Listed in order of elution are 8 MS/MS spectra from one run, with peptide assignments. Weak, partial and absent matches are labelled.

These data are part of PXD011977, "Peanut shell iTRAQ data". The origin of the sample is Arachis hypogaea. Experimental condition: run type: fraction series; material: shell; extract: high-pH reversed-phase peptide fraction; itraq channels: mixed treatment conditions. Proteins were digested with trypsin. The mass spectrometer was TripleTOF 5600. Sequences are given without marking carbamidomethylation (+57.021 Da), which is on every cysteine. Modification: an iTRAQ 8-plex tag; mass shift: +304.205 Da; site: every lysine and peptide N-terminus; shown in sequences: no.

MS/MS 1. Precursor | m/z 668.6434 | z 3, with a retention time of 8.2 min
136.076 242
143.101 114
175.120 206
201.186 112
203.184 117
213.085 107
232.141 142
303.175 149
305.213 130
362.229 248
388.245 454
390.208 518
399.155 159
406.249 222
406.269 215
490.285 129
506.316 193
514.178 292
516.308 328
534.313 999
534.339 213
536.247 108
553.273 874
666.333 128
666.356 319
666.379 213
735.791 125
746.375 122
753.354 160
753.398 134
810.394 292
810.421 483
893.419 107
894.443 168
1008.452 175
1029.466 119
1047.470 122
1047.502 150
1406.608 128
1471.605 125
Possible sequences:
1) TQPN[+0.9840]GEDM[+15.9949]GSLYSAGR (confidence 0.85)
Fragment matches: 534.313: b2 | 553.273: y5 | 390.208: y4 | 810.421: y8 | 516.308: b2-H2O | 666.356: y6 | 514.178: internal PN[+0.9840]GED | 136.076: imm. Y | 175.120: y1 | 506.316: a2 | 399.155: internal PN[+0.9840]GE | 1047.502: b7 | 303.175: y3 | 232.141: y2 | 753.398: y7 | 305.213: tag ion | 1029.466: b7-H2O | 536.247: y5-NH3 | 213.085: internal PN[+0.9840]

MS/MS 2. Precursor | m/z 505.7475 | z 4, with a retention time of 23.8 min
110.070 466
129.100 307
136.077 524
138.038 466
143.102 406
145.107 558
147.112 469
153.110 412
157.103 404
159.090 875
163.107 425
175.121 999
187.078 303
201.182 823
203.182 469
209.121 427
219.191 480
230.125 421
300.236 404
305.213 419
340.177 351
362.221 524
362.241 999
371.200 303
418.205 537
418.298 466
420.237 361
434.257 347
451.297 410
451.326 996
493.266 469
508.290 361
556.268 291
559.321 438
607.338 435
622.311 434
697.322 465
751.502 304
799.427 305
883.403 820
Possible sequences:
1) GMEGSTLGVWAAHGEGR via the M+1 peak (confidence 0.30)
Fragment matches: 175.121: y1 | 159.090: imm. W | 883.403: y8 | 418.205: y4 | 493.266: b2 | 110.070: imm. H | 697.322: y7 | 622.311: b3

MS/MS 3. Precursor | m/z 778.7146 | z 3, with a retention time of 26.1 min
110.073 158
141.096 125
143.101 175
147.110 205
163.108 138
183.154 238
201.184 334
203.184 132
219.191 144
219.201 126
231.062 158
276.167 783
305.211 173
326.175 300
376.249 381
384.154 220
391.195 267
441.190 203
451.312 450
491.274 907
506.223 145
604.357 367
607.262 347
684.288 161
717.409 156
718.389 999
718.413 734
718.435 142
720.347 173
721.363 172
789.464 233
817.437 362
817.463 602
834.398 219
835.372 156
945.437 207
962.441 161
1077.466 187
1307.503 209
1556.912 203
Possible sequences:
1) ADLNVPLDDN[+0.9840]QNITDDTR (confidence 0.75)
2) ADLNVPLDDNQNITDDTR via the M+1 peak (confidence 0.15)
3) ADLNVPLDDNQN[+0.9840]ITDDTR (confidence 0.05)
Fragment matches for the first candidate: 491.274: b2 | 276.167: y2 | 718.413: b4 | 817.463: b5 | 376.249: b1 | 604.357: b3 | 607.262: y5 | 391.195: y3 | 834.398: y7 | 945.437: y8-NH3 | 1077.466: y9 | 305.211: tag ion | 720.347: y6 | 962.441: y8 | 231.062: internal DD | 506.223: y4

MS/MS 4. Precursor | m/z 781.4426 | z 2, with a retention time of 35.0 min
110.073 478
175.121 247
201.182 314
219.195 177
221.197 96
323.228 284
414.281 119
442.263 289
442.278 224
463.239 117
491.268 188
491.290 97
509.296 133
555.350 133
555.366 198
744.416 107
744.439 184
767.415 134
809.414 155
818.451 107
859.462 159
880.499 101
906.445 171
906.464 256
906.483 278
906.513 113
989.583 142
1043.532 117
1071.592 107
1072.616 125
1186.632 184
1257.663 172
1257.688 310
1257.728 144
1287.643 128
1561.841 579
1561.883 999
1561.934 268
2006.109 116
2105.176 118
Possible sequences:
1) ADLVN[+0.9840]NLGTIAR (confidence 0.75)
Fragment matches: 1561.883: precursor | 175.121: y1 | 442.278: y4-H2O | 491.268: b2 | 744.439: y7 | 1186.632: y11 | 859.462: y8 | 818.451: b5

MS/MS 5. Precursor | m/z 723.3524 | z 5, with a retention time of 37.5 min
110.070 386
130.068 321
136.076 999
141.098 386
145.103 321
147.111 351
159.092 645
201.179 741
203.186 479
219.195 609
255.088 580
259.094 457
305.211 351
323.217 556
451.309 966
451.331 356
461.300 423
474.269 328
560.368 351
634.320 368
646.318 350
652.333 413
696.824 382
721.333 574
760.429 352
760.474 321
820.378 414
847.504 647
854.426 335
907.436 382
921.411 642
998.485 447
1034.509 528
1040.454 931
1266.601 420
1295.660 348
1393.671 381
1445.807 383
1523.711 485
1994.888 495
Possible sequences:
1) MHEGRPHAGDMIAN[+0.9840]GDIQLMVITSSGDALDR (confidence 0.60)
2) MHEGRPHAGDMIANGDIQLMVITSSGDALDR via the M+1 peak (confidence 0.25)
Either deamidation, or the instrument picked a heavier isotope.
Fragment matches for the first candidate: 921.411: y9 | 1034.509: y10 | 1994.888: b16 | 1523.711: b11 | 820.378: y8 | 110.070: imm. H | 305.211: tag ion | 646.318: y6 | 854.426: b13 2+ | 474.269: y4

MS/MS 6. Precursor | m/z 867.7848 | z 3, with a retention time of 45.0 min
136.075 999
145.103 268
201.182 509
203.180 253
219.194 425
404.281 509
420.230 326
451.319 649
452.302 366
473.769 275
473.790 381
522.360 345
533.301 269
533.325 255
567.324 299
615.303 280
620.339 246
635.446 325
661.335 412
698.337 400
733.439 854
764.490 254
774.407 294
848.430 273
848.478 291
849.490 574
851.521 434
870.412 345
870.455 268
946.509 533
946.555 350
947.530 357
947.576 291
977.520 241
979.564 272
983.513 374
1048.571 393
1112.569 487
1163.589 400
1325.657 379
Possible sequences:
1) DFMATIESSSTFQSEIAK via the M+1 peak (confidence 0.98)
Fragment matches: 451.319: y1 | 1112.569: b7 | 851.521: y5 | 983.513: b6 | 522.360: y2 | 635.446: y3 | 979.564: y6 | 870.455: b5 | 764.490: y4

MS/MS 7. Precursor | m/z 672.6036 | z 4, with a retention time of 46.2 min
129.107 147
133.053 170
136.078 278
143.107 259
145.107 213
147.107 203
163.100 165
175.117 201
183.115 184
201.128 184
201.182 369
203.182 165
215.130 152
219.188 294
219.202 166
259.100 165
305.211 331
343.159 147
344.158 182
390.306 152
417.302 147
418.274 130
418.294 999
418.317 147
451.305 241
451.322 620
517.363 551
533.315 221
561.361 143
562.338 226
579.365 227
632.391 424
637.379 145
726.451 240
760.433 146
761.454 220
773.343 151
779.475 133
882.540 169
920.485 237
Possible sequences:
1) IVDQCSN[+0.9840]GGLDLDIGVFQK (confidence 0.75)
2) IVDQCSNGGLDLDIGVFQK via the M+1 peak (confidence 0.15)
Either deamidation, or the instrument picked a heavier isotope.
Fragment matches for the first candidate: 418.294: b1 | 451.322: y1 | 517.363: b2 | 632.391: b3 | 305.211: tag ion | 726.451: y3 | 920.485: b5 | 579.365: y2 | 882.540: y5 | 390.306: a1 | 343.159: internal VDQ

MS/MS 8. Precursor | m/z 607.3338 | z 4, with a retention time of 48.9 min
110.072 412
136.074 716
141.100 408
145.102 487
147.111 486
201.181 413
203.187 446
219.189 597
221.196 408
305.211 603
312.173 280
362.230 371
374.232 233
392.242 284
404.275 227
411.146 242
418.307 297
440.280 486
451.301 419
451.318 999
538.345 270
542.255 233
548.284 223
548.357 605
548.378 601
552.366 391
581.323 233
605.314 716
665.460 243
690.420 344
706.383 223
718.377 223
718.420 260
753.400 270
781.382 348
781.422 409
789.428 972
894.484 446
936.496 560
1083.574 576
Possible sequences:
1) GADGIAFFIAAPDSQIPK (confidence 0.90)
Protein match: Mannose/glucose-binding lectin (B4UWC8)
Fragment matches: 451.318: y1 | 789.428: b6 | 605.314: b4 | 305.211: tag ion | 548.378: y2 | 1083.574: b8 | 936.496: b7 | 362.230: b1 | 548.284: b3